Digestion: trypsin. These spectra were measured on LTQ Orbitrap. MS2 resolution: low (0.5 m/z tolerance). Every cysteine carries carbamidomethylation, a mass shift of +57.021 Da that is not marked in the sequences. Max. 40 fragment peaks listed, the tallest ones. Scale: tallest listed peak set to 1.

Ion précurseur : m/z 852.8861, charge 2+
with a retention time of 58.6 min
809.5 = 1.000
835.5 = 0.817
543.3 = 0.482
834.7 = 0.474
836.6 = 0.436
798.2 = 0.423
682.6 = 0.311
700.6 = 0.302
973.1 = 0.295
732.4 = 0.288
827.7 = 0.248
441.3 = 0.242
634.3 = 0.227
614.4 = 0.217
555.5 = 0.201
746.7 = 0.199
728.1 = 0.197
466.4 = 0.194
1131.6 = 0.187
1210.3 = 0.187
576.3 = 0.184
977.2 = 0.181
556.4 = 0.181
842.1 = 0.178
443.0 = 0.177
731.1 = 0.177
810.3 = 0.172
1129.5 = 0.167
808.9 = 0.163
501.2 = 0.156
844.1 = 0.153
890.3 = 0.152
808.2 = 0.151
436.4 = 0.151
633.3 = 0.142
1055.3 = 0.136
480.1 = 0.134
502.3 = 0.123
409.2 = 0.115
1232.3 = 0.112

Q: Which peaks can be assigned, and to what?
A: 543.3 (y4), 728.1 (y6 +NA), 842.1 (y7 +N), 973.1 (y8 +M), 1232.3 (y10 +CV), 732.4 (b6), 977.2 (b8 +MN), 1055.3 (y9-17)

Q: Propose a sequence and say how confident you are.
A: MIVECVMNNATCTR[+6.0201], probability 0.99

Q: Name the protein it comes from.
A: Fatty acid-binding protein 5 (Fabp5, Q05816), residues 116 to 129.